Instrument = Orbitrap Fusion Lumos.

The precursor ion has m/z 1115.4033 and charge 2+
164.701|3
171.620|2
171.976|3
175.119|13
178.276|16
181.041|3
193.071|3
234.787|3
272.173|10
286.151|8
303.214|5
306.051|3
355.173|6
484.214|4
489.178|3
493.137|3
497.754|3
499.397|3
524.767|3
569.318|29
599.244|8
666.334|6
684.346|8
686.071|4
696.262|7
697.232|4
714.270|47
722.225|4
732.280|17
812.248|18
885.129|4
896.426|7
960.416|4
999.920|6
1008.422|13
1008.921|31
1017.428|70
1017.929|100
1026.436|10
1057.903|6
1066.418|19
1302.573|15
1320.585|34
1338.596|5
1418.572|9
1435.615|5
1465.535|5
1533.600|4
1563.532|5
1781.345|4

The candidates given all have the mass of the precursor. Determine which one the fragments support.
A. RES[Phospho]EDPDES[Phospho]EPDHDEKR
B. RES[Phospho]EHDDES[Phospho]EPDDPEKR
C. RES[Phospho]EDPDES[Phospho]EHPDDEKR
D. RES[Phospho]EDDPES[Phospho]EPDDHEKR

Answer: D
Matched fragment ions of the b and y series: 7 for A, 3 for B, 6 for C and 10 for D.

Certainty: firm, 99%
Fragment matches:
* 175.119 = y1+
* 286.151 = b2+
* 303.214 = y2+
* 355.173 = b3-H3PO4+
* 484.214 = b4-H3PO4+
* 569.318 = y4+
* 599.244 = b5-H3PO4+
* 666.334 = y5-H2O+
* 684.346 = y5+
* 697.232 = b5+
* 714.270 = b6-H3PO4+
* 812.248 = b6+
* 896.426 = y7+
* 1066.418 = precursor-H3PO4++
* 1320.585 = y11-H3PO4+
* 1418.572 = y11+
* 1435.615 = y12-H3PO4+
* 1533.600 = y12+
* 1563.532 = b13-H3PO4+